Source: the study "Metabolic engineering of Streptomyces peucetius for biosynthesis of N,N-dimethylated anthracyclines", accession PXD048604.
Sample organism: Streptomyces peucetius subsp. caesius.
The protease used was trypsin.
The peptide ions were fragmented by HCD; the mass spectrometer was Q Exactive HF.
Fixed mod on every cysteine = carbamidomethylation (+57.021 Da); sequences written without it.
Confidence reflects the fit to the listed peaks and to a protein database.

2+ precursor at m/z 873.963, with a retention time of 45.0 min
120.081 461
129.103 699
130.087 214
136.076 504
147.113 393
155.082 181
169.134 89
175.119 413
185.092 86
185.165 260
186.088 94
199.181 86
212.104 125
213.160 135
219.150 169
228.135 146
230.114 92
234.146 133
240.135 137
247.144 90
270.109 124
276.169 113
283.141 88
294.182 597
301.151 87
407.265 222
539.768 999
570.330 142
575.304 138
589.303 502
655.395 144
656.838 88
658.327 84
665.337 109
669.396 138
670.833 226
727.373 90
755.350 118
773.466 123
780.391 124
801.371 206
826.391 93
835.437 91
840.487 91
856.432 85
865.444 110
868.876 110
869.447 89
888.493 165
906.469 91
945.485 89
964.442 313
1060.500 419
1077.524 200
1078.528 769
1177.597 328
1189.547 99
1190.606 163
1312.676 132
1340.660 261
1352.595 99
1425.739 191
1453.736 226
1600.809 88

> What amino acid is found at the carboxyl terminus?
Lysine, i.e. K.

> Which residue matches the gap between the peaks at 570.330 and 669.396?
They sit 99.066 apart, and that matches valine (V) (residue mass 99.068).

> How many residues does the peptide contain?
15 amino acid residues.

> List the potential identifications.
RLHEEGIAGDVYLFK
ID confidence: good, 95%
Other candidates: n/a

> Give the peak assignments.
immonium F	120.081
y1-H2O	129.103
y1-NH3	130.087
immonium Y	136.076
y1	147.113
y2-H2O	276.169
y2	294.182
y3	407.265
b10++	539.768
y4	570.330
b11++	589.303
b5	665.337
y5	669.396
b12++	670.833
b13++	727.373
b7	835.437
precursor-NH3++	865.444
b8	906.469
b9-H2O	945.485
b10	1078.528
b11	1177.597
b12	1340.660
a13	1425.739
b13	1453.736
b14	1600.809